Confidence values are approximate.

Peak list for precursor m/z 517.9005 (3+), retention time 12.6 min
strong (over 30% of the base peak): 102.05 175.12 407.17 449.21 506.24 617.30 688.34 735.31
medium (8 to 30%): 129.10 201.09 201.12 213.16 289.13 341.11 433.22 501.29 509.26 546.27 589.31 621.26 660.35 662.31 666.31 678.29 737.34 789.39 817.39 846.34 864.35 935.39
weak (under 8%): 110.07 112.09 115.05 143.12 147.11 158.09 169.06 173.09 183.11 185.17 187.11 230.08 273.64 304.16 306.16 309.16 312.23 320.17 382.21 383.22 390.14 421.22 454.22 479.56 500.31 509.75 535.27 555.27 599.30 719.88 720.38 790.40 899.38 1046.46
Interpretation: RYEPAAEGGDVCER (prob. 99%)
Modifications: none
Theoretical neutral mass: 1550.6784 Da
Precursor mass error: +0.8 ppm
Intensity explained: 75%
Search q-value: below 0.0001
Residues whose order the peaks leave open: R1-Y2
Assigned peaks:
mz,ion
102.05,imm. E
112.09,imm. R-NH3
115.05,int(GG)
158.09,y1-NH3+
173.09,int(AE-CO)
175.12,y1+
201.09,int(AE)
230.08,int(GGD)
273.64,b4++
304.16,y2+
309.16,b5++
320.17,b2+
390.14,y3-NH3+
407.17,y3+
421.22,a3+
449.21,b3+
506.24,y4+
546.27,b4+
589.31,a5+
599.30,b5-H2O+
617.30,b5+
621.26,y5+
660.35,a6+
678.29,y6+
688.34,b6+
735.31,y7+
789.39,a7+
817.39,b7+
846.34,y8-H2O+
864.35,y8+
935.39,y9+
1046.46,b10+

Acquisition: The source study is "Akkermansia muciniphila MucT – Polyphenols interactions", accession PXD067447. Biological source: Akkermansia muciniphila ATCC BAA-835. The study examines how the gut bacterium Akkermansia muciniphila MucT adapts at the proteome level to dietary proanthocyanidins, with attention to iron acquisition and xenosiderophore uptake. Cultures were grown in basal medium with cranberry PACs, grape skin PACs, urolithin A or a vehicle control, in triplicate, and harvested after 12 and 21 hours. Experimental condition: strain: MucT (ATCC BAA-835); material: cells; medium: basal medium; treatment: vehicle control; time: 21 h. enzyme=trypsin. The fragmentation method was HCD, and the measurements were made on Orbitrap Exploris 480.